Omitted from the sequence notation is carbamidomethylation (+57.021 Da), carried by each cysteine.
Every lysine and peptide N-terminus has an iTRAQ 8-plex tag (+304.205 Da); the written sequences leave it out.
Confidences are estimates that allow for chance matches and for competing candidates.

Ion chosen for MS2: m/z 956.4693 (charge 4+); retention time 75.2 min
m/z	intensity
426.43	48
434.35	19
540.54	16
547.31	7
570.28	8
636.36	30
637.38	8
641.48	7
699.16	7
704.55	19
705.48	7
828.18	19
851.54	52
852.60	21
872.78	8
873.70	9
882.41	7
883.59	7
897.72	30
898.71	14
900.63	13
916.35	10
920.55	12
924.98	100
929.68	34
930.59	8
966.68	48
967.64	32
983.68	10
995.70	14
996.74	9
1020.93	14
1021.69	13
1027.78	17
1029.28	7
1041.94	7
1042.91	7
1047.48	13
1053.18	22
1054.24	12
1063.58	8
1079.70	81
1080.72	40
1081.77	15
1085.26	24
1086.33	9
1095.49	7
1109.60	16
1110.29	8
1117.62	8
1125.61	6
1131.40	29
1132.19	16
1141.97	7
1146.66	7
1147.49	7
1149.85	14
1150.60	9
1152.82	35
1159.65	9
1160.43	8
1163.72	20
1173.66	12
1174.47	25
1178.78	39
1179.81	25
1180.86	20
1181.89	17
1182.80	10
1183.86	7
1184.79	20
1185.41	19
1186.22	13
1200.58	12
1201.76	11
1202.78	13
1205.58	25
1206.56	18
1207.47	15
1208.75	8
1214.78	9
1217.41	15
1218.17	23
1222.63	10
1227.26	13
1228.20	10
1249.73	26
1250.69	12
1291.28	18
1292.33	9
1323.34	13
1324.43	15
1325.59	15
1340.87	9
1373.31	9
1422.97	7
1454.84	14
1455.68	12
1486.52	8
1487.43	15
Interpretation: ESDTYFCM(ox)SM(ox)RLPVDEEAFVIDFKPR
P(correct): 99%
Modified residues: oxidation on M8 and oxidation on M10
Formula: C155[13C]14H260N40[15N]2O52S3
Matched intensity: 39%
Backbone bonds with an ion: 13 of 25
From protein: Peptidylglycine alpha-amidating monooxygenase (Pam, P14925)
Precursor neutral mass: 3821.848 Da
Peak assignments: 426.43: y4^2; 434.35: b1; 540.54: y6^2; 636.36: b3; 637.38: b3 M+1; 699.16: y9^2; 704.55: y3; 705.48: y3 M+1; 828.18: y11^2; 851.54: y4; 852.60: y4 M+1; 882.41: b5-18; 929.68: b12^2; 966.68: y5; 967.64: y5 M+1; 983.68: y14^2; 1027.78: b14^2; 1047.48: b6; 1079.70: y6; 1080.72: y6 M+1; 1085.26: b15^2; 1178.78: y7; 1179.81: y7 M+1; 1249.73: b18^2; 1323.34: b19^2

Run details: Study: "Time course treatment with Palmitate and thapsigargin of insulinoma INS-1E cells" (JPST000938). Species sampled: Rattus rattus. Recorded for this sample: material: INS-1E insulinoma cells; strain: INS-1E. Proteolysis: trypsin. Instrument and fragmentation method: LTQ Orbitrap Velos, CID. Fragment masses are of low resolution, good to about 0.5 m/z.